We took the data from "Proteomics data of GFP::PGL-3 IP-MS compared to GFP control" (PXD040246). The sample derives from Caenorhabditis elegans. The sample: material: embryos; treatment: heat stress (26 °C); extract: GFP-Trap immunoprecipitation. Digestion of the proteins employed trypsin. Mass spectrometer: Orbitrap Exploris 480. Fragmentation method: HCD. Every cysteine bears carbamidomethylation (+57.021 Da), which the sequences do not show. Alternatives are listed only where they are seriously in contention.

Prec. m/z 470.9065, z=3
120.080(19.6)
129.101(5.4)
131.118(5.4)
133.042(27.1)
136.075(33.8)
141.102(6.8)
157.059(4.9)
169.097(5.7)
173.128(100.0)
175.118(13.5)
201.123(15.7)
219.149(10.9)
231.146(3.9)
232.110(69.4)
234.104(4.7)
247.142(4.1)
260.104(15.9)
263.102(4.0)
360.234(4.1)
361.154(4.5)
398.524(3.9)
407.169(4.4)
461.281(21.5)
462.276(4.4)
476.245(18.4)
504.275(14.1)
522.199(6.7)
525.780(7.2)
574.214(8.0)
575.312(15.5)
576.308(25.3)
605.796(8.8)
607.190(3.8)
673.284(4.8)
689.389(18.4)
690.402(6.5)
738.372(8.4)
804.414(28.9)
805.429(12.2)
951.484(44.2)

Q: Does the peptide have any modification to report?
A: Modifications to report: none.

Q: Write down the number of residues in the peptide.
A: The peptide has 12 residues.

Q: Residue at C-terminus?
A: R, that is, arginine.

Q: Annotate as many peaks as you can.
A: imm(F) = 120.080; imm(C(cam)) = 133.042; a2 = 173.128; y1 = 175.118; b2 = 201.123; int VF-CO = 219.149; y4^2 = 231.146; int CV-CO = 232.110; int VF = 247.142; int CV = 260.104; int FD = 263.102; y3 = 360.234; b3 = 361.154; y4 = 461.281; y8^2 = 476.245; int CVFD = 522.199; y9^2 = 525.780; y5 = 576.308; y10^2 = 605.796; y6 = 689.389; y7 = 804.414; y8 = 951.484

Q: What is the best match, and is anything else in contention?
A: SLCVFDIDTGKR [99%]